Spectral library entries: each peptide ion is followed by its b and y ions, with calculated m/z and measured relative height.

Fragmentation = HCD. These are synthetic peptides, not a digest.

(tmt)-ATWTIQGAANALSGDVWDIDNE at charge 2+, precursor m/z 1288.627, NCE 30
262.10 231 (y2)
301.21 173 (b1)
377.13 212 (y3)
402.26 269 (b2)
490.21 154 (y4)
588.33 327 (b3)
605.24 115 (y5)
689.38 692 (b4)
791.32 327 (y6)
802.47 1000 (b5)
890.39 38 (y7)
930.52 1000 (b6)
987.55 365 (b7)
1058.58 865 (b8)
1129.62 654 (b9)
1243.66 442 (b10)
1262.55 38 (y11)
1314.70 538 (b11)
1427.78 423 (b12)
1514.82 115 (b13)
1571.84 19 (b14)
1686.86 77 (b15)
1785.93 58 (b16)

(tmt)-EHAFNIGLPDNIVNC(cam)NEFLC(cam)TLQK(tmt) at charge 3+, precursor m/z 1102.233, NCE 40
248.64 100 (b2^2+)
284.16 150 (b3^2+)
357.69 120 (b4^2+)
359.21 330 (b1)
376.28 690 (y1)
414.71 710 (b5^2+)
471.26 110 (b6^2+)
496.27 650 (b2)
499.77 720 (b7^2+)
504.33 530 (y2)
556.31 80 (b8^2+)
567.31 740 (b3)
617.42 340 (y3)
662.35 20 (b10^2+)
714.38 450 (b4)
718.47 320 (y4)
775.91 50 (b12^2+)
828.42 1000 (b5)
878.50 490 (y5)
941.50 440 (b6)
991.58 270 (y6)
998.53 980 (b7)
1111.61 770 (b8)
1138.65 170 (y7)
1267.69 60 (y8)
1323.69 40 (b10)
1381.73 40 (y9)
1437.73 70 (b11)
1541.77 30 (y10)
1550.82 20 (b12)
1655.81 40 (y11)
1754.88 10 (y12)

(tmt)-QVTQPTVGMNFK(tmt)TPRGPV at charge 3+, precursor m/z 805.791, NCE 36
215.14 125 (y2)
272.16 83 (y3)
358.23 833 (b1)
457.30 542 (b2)
492.31 83 (y7^2+)
525.31 333 (y5)
558.34 375 (b3)
565.85 83 (y8^2+)
622.87 83 (y9^2+)
626.36 208 (y6)
686.40 1000 (b4)
688.39 125 (y10^2+)
716.90 208 (y11^2+)
766.43 125 (y12^2+)
865.48 792 (y14^2+)
884.50 167 (b6)
895.51 125 (b12^2+)
929.51 83 (y15^2+)
946.03 125 (b13^2+)
980.04 250 (y16^2+)
983.62 167 (y7)
994.56 42 (b14^2+)
1029.57 250 (y17^2+)
1040.59 83 (b8)
1244.73 125 (y9)
1285.68 42 (b10)
1375.77 42 (y10)
1432.79 292 (y11)
1729.96 125 (y14)

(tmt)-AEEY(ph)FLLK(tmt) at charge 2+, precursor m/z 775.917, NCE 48
301.21 740 (b1)
376.28 790 (y1)
430.25 780 (b2)
489.36 390 (y2)
559.29 1000 (b3)
602.44 180 (y3)
749.51 100 (y4)
802.32 410 (b4)
949.39 180 (b5)
1062.47 60 (b6)
1175.56 20 (b7)

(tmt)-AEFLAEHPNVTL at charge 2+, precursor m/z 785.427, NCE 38
233.15 40 (y2)
301.21 60 (b1)
430.25 160 (b2)
514.27 410 (b7^2+)
543.31 130 (y5)
562.80 60 (b8^2+)
577.32 210 (b3)
619.82 440 (b9^2+)
669.36 110 (b10^2+)
680.37 20 (y6)
690.40 310 (b4)
719.88 20 (b11^2+)
761.44 430 (b5)
890.48 1000 (b6)
1027.54 220 (b7)

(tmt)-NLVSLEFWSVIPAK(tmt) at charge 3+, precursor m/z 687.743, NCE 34
272.69 180 (y3^2+)
329.23 30 (y4^2+)
376.28 220 (y1)
447.31 80 (y2)
457.30 20 (b2)
544.37 1000 (y3)
556.37 60 (b3)
643.40 40 (b4)
657.45 160 (y4)
843.55 40 (y6)
885.52 270 (b6)
1032.59 160 (b7)
1305.74 10 (y9)

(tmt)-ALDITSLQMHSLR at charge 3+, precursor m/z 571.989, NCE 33
175.12 160 (y1)
256.65 150 (y4^2+)
288.20 50 (y2)
301.21 30 (b1)
322.17 70 (y5^2+)
375.24 310 (y3)
386.20 30 (y6^2+)
414.29 70 (b2)
442.74 110 (y7^2+)
486.26 120 (y8^2+)
512.29 550 (y4)
529.32 1000 (b3)
536.78 60 (y9^2+)
593.32 20 (y10^2+)
642.40 520 (b4)
643.33 560 (y5)
670.37 40 (b10^2+)
713.88 20 (b11^2+)
743.45 240 (b5)
770.42 30 (b12^2+)
771.39 670 (y6)
830.48 430 (b6)
884.48 160 (y7)
943.57 90 (b7)
971.51 230 (y8)
1071.62 90 (b8)
1072.56 80 (y9)
1202.67 40 (b9)

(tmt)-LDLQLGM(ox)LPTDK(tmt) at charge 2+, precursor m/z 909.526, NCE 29
343.25 192 (b1)
376.28 1000 (y1)
458.28 731 (b2)
491.30 115 (y2)
571.37 269 (b3)
689.40 885 (y4)
699.42 539 (b4)
802.49 192 (y5)
812.51 385 (b5)
869.53 346 (b6)
949.52 77 (y6)
1006.54 231 (y7)
1016.56 192 (b7)
1119.63 115 (y8)
1129.65 231 (b8)
1247.69 77 (y9)
1360.77 154 (y10)
1442.78 231 (b11)
1475.80 77 (y11)